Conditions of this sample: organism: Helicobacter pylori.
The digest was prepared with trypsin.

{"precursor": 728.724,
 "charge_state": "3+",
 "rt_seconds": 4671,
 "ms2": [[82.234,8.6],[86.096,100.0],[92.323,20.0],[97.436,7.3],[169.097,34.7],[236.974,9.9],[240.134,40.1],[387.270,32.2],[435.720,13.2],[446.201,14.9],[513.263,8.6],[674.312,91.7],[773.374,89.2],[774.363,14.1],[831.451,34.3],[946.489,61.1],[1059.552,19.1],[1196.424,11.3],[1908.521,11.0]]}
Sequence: [iTRAQ4plex]-AN[Deamidated]DIDVPAALIDSEIDVLR
Confidence in the match: 0.85
Formula: C92[13C]3H158N23[15N]O34
Theoretical neutral mass: 2183.1443 Da
Bond coverage: 7 of 18
Order taken from the database: A1-D3, I4-D5, P7-L10, S13-D16, V17-R19
Ions assigned: 86.10: imm. L/I | 169.10: PA internal | 240.13: PAA internal | 387.27: y3 | 446.20: b3 | 674.31: b5 | 773.37: b6 | 831.45: y7 | 946.49: y8 | 1059.55: y9